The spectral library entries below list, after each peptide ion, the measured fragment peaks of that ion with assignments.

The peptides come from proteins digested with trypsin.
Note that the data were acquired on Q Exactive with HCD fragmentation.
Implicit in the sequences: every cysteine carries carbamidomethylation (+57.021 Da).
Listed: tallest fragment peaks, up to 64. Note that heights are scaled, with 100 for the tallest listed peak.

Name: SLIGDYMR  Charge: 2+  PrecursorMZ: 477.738
```text
70.066[34]
71.252[2]
72.081[15]
84.045[2]
84.081[5]
86.097[100] <Imm-L/I>
87.056[2]
96.817[19]
96.824[3]
102.055[2]
110.072[2]
120.081[16]
128.107[2]
129.102[6]
136.075[4] <Imm-Y>
141.102[6]
143.118[13] <internal-IG-CO>
147.112[6]
158.092[4] <y1-NH3>
169.097[9]
171.112[2] <internal-IG>
173.113[2]
173.128[95] <a2>
175.086[4]
175.119[17] <y1>
183.113[2] <b2-H2O>
183.149[8]
187.071[2]
199.180[4]
201.123[35] <b2>
211.143[7]
215.138[6]
235.107[51]
243.133[4]
263.103[13]
263.127[2]
268.164[2]
288.202[4]
347.228[2]
400.256[2]
407.242[2]
421.751[63]
435.232[2]
460.249[4]
462.256[4]
469.221[19] <y3>
496.275[2]
558.264[2]
566.285[2]
569.378[2]
575.294[7]
575.341[5]
576.287[5]
584.245[7] <y4>
593.301[9]
641.269[57] <y5>
657.337[2]
674.354[17]
692.372[15]
713.340[6]
745.445[17]
754.354[42] <y6>
754.482[2]
842.494[5]
```
Confidence in the match: 0.99

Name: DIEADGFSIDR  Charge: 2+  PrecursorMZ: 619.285
```text
86.097[100] <Imm-L/I>
96.819[12]
102.055[7] <Imm-E>
110.072[44]
120.081[58] <Imm-F>
129.102[7]
131.081[16]
132.077[9]
136.076[12]
159.076[32]
175.119[29] <y1>
185.092[15]
185.165[39]
199.180[28]
201.123[71] <a2>
203.102[11]
213.159[12]
215.138[7]
221.128[11]
222.132[11]
223.155[39]
227.174[9]
229.118[24] <b2>
243.109[12]
243.134[7]
249.123[29]
251.151[44]
267.133[13]
268.137[13]
288.118[38]
332.160[11]
333.162[20]
358.161[9] <b3>
361.219[9]
363.698[7]
397.194[8]
398.196[10]
401.202[13]
416.206[7]
434.216[10]
435.213[9]
453.223[10]
476.248[6]
476.745[24]
490.261[11] <y4>
534.260[7]
547.306[7]
565.309[8]
589.329[7]
600.293[10]
610.347[7]
688.398[7]
694.350[26] <y6>
700.844[8]
705.370[50]
809.376[17] <y7>
836.410[34]
880.415[21] <y8>
949.495[15]
952.481[28]
987.546[53]
1009.474[40]
1011.503[7]
1100.628[20]
```
Confidence in the match: 0.90

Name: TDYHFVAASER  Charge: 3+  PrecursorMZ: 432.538
```text
96.820[7]
101.071[4]
102.055[3] <Imm-E>
104.053[5]
110.072[15] <Imm-H>
115.087[3]
120.081[27] <Imm-F>
129.066[4]
129.102[6]
131.082[14]
136.076[9] <Imm-Y>
141.066[4]
143.118[4]
147.112[3]
158.093[4] <y1-NH3>
159.076[14]
169.133[4]
171.077[7]
175.119[26] <y1>
187.071[6]
187.144[3]
189.087[5] <a2>
197.128[3]
199.180[64]
204.134[3]
207.113[3]
215.138[6]
217.081[6] <b2>
217.136[3]
227.175[19]
235.108[5]
284.102[3]
301.129[11]
317.192[3]
351.202[4]
362.169[4]
363.198[5]
368.176[8]
371.200[5]
375.692[4]
391.192[13] <y3>
416.153[6] <internal-DYH>
418.203[6]
445.252[5]
448.196[4] <internal-YHF>
458.735[14] <y8^2+>
462.230[21] <y4>
489.243[13]
517.200[8] <b4>
528.768[3]
533.267[27] <y5>
540.264[3] <y9^2+>
597.777[6] <y10^2+>
601.362[3]
619.284[3]
632.336[11] <y6>
636.309[100]
657.366[7]
664.270[5] <b5>
680.362[6]
749.394[13]
779.403[20] <y7>
788.402[4]
795.384[4]
```
Confidence in the match: 0.99

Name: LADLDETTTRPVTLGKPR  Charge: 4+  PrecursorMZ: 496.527
```text
141.065[5]
141.102[4]
147.112[2]
157.133[33] <a2>
159.076[3] <internal-AD-CO>
175.119[6] <y1>
183.113[5] <internal-VT-H2O>
185.128[17] <b2>
187.071[7] <internal-AD>
199.181[8]
201.123[57] <internal-VT>
217.082[4] <internal-DE-CO>
227.175[2]
229.118[21] <internal-DL>
245.077[9] <internal-DE>
254.149[2]
272.171[3] <y2>
300.155[13] <b3>
343.163[4]
344.143[8] <internal-DLD>
358.161[3] <internal-LDE>
359.204[3] <internal-TTR>
372.233[3]
390.209[3]
415.181[3] <internal-ADLD>
457.289[16] <y4>
458.286[4]
461.245[8]
479.942[2]
512.323[5] <y9^2+>
518.288[3]
518.617[3]
524.287[7] <y14^3+>
537.311[5]
559.319[6]
561.986[3] <y15^3+>
562.315[7]
562.847[14] <y10^2+>
570.369[4] <y5>
586.926[3]
589.302[3]
600.324[2] <y16^3+>
600.658[4]
613.372[33] <y11^2+>
630.310[7]
652.343[4]
654.895[2] <y12-H2O^2+>
655.388[4] <y12-NH3^2+>
658.390[4]
663.895[63] <y12^2+>
671.422[6] <y6>
686.856[5]
687.359[6]
704.322[3]
719.412[10] <y13-H2O^2+>
723.378[3]
728.416[56] <y13^2+>
776.922[7] <y14-H2O^2+>
777.423[10] <y14-NH3^2+>
785.930[100] <y14^2+>
842.475[12] <y15^2+>
867.544[8] <y8>
899.990[4] <y16^2+>
900.477[4]
```
Confidence in the match: 0.99

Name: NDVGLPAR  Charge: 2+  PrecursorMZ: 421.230
```text
63.256[3]
63.260[11]
70.029[1]
70.066[8] <Imm-P>
72.082[39] <Imm-V>
74.061[1]
84.045[2]
86.097[23] <Imm-L/I>
87.056[10] <a1>
88.040[24] <Imm-D>
96.819[11]
113.071[1]
120.081[4]
130.086[2]
136.076[5]
141.065[2]
143.045[2]
157.061[2]
157.096[2] <internal-VG>
157.133[2]
158.092[2] <y1-NH3>
167.045[2]
169.097[1] <internal-PA>
172.108[2]
175.107[1]
175.119[18] <y1>
180.101[1]
184.071[16]
185.055[9]
185.128[1]
185.164[2]
187.107[5] <internal-DV-CO>
202.082[27] <a2>
212.066[5] <b2-H2O>
213.050[6] <b2-NH3>
215.103[1] <internal-DV>
230.077[72] <b2>
267.097[2]
270.107[5]
282.108[1]
284.124[5]
288.166[1]
294.108[2]
295.093[2]
312.117[4] <b3-NH3>
326.181[14] <y3-NH3>
327.129[2]
329.145[19] <b3>
343.208[42] <y3>
369.141[2] <b4-NH3>
369.198[2]
377.196[2]
386.168[2] <b4>
395.196[1]
404.205[2]
456.293[8] <y4>
513.314[100] <y5>
513.374[2]
580.269[1]
612.381[30] <y6>
639.320[2]
727.405[5] <y7>
728.427[1]
737.391[6]
```
Confidence in the match: 0.99